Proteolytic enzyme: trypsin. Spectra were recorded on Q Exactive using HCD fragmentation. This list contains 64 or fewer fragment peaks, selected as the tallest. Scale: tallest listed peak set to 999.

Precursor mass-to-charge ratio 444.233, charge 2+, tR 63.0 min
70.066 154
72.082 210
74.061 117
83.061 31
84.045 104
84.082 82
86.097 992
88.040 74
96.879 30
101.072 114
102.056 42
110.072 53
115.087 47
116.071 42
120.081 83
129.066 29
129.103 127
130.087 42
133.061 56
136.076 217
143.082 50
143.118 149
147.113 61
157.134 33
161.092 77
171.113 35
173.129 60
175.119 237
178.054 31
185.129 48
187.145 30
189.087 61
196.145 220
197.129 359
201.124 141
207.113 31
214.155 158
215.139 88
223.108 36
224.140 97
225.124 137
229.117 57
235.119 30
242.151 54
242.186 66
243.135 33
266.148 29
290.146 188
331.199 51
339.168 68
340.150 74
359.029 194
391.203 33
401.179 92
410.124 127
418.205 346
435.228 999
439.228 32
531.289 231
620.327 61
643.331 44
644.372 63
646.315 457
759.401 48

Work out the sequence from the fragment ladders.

The 2+ precursor ion, m/z 444.233, has neutral mass 886.451 Da.

The y ladder begins at 19.018 (water plus a proton) and is read from the C-terminus:
y1 175.119: +156.101 = R
y2 290.146: +115.027 = D
y3 418.205: +128.059 = Q
y4 531.289: +113.084 = L/I
y5 646.315: +115.026 = D
y6 759.401: +113.086 = L/I
From the final y ion to the full peptide (MH+): 128.06 = Q

So the match is QLDLQDR, and its mass works out to 886.451 Da. The ladders do not distinguish L from I.

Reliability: 99%
Marked peaks: 84.045 imm Q-NH3, 86.097 imm L/I, 88.040 imm D, 101.072 a1+, 175.119 y1+, 201.124 LD-CO internal, 214.155 a2+, 224.140 b2-H2O+, 225.124 b2-NH3+, 229.117 LD internal, 242.151 b2+, 266.148 y4++, 290.146 y2+, 339.168 b3-H2O+, 340.150 b3-NH3+, 401.179 y3-NH3+, 418.205 y3+, 435.228 parent-H2O++, 531.289 y4+, 646.315 y5+, 759.401 y6+